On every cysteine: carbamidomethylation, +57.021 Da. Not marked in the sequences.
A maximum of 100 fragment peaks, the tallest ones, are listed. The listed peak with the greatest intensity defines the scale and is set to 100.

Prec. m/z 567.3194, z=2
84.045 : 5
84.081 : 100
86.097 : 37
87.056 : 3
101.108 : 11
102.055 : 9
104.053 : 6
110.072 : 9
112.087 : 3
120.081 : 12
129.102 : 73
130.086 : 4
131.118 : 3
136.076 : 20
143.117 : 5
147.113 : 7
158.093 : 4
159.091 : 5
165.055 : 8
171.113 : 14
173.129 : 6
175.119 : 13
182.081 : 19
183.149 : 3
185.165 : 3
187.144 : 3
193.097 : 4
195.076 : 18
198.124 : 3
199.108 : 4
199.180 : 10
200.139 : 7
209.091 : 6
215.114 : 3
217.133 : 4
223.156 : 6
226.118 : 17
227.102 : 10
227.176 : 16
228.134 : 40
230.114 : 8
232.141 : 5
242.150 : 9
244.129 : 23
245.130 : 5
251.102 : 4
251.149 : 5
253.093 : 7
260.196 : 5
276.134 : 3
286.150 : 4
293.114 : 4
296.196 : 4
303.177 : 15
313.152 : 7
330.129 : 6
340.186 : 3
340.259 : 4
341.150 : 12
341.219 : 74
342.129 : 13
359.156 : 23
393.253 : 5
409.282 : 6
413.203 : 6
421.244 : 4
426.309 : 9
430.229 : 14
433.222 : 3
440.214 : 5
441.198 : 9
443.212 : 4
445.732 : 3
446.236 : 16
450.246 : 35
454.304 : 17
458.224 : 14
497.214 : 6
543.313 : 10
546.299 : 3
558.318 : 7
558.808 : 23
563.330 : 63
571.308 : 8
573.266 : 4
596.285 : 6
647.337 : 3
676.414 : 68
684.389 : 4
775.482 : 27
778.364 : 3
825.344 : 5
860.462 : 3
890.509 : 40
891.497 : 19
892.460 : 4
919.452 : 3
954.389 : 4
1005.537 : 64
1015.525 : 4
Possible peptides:
* KDDVILFAGR (confidence 0.50)
* KDDVIIFAGR (confidence 0.50)
These differ only by I and L, which have the same mass.
Fragment annotation, assuming the first: 84.081 (immonium K-NH3); 86.097 (immonium L/I); 101.108 (a1); 112.087 (immonium R-NH3); 120.081 (immonium F); 158.093 (y1-NH3); 175.119 (y1); 199.180 (IL-CO internal); 215.114 (y2-NH3); 226.118 (b2-H2O); 227.102 (b2-NH3); 227.176 (IL internal); 232.141 (y2); 244.129 (b2); 276.134 (FAG internal); 286.150 (y3-NH3); 303.177 (y3); 330.129 (DDV internal); 342.129 (b3-NH3); 359.156 (b3); 430.229 (a4); 433.222 (y4-NH3); 440.214 (b4-H2O); 441.198 (b4-NH3); 443.212 (DDVI internal); 450.246 (y4); 458.224 (b4); 543.313 (a5); 546.299 (y5-NH3); 558.318 (parent-H2O^2); 558.808 (parent-NH3^2); 563.330 (y5); 571.308 (b5); 676.414 (y6); 684.389 (b6); 775.482 (y7); 890.509 (y8); 1005.537 (y9)

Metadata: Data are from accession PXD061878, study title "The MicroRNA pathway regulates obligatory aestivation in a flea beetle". Species of origin: Psylliodes chrysocephalus. Sample conditions: material: whole body, adult females (pool of 4). The protease here was trypsin. Setup: Q Exactive, HCD.